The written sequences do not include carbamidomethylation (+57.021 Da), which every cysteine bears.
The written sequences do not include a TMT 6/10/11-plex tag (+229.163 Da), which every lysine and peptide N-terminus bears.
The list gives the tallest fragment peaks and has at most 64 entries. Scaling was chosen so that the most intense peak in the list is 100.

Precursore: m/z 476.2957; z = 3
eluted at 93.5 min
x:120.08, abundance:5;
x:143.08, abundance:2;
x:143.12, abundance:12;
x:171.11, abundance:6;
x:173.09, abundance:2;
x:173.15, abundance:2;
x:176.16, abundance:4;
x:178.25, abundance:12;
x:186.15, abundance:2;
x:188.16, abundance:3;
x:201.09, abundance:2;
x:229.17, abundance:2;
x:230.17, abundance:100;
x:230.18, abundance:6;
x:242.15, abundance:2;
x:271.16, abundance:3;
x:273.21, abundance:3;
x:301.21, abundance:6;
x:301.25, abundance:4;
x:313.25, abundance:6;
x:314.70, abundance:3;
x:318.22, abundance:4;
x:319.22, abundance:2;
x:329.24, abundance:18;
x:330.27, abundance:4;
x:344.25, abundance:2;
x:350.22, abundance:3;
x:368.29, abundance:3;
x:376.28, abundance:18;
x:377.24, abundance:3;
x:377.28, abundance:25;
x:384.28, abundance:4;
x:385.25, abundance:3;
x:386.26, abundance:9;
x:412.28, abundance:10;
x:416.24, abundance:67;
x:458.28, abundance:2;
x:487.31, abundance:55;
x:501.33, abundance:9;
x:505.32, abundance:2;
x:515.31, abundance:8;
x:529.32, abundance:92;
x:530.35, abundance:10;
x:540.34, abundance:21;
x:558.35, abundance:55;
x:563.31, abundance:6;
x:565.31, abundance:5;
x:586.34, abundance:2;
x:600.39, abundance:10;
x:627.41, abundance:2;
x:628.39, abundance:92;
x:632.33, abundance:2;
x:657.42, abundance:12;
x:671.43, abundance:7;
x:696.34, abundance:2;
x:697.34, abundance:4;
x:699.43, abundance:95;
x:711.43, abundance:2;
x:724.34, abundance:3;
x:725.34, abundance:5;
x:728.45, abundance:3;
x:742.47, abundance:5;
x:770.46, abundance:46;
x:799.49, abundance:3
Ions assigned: y1 at 376.28 | y2 at 487.31 | y3 at 558.35 | y4 at 657.42 | y5 at 728.45 | y6 at 799.49 | b1 at 301.21 | b2 at 416.24 | b3 at 529.32 | b4 at 628.39 | b5 at 699.43 | b6 at 770.46 | y3-H2O at 540.34 | y3-NH3(2+) at 271.16 | y5-NH3 at 711.43 | a1 at 273.21 | a3 at 501.33 | a4 at 600.39 | a5 at 671.43 | a6 at 742.47 | int. AA at 143.08 | int. VA-CO at 143.12 | int. VA at 171.11 | int. VAA at 242.15 | whole tag at 230.17
Top hit: ADLVAAVAE[Dehydrated]K
P(correct): 90%
Calculated mass: 1425.8597 Da
Share of listed intensity explained: 79%
Bond coverage: 9 of 9
Precursor neutral mass: 1425.865 Da
Residues the ladder does not order: none

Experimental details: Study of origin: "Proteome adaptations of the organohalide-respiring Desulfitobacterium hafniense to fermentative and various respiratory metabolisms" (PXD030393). Material from Desulfitobacterium hafniense DCB-2 was analysed. Sample conditions: strain: DCB-2; material: cells; extract: OFF-Gel peptide fraction; fraction: 02. Proteolytic enzyme: trypsin. Instrument: Orbitrap Fusion Lumos, HCD.